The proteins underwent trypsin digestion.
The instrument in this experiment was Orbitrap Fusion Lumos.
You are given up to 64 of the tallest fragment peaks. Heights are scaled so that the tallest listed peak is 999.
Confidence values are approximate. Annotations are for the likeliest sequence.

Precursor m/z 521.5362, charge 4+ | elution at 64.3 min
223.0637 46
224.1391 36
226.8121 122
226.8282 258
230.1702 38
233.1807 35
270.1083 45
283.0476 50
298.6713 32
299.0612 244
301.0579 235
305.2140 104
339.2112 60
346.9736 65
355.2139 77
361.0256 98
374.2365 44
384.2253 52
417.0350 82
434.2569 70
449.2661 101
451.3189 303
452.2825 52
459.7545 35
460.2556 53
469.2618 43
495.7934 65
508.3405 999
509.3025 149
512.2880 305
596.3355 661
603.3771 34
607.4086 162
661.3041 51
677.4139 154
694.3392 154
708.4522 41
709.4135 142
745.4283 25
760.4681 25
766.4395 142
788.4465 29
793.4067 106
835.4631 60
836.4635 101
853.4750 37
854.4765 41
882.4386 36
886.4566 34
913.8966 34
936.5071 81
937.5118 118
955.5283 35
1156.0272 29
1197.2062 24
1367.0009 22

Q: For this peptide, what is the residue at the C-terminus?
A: Lysine [K].

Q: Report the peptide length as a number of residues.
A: Number of residues: 13.

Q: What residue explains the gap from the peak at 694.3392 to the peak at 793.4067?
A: gap=99.0675; residue=valine (V); residue mass=99.0684

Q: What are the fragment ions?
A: 305.21 -> cleaved tag; 339.21 -> y3++; 434.26 -> b1+; 451.32 -> y1+; 596.34 -> y8++; 677.41 -> y3+; 694.34 -> b3+; 788.45 -> y4-NH3+; 793.41 -> b4+

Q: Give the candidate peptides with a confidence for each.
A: (tmtpro)-EMEVVDATVQPEK(tmtpro) (0.99)
Probably mixed in: (tmtpro)-SGFLGSTVGK(tmtpro) (3+), giving 449.27 -> b2+; 508.34 -> y2+; 607.41 -> y3+; 708.45 -> y4+; 766.44 -> b5+; 853.48 -> b6+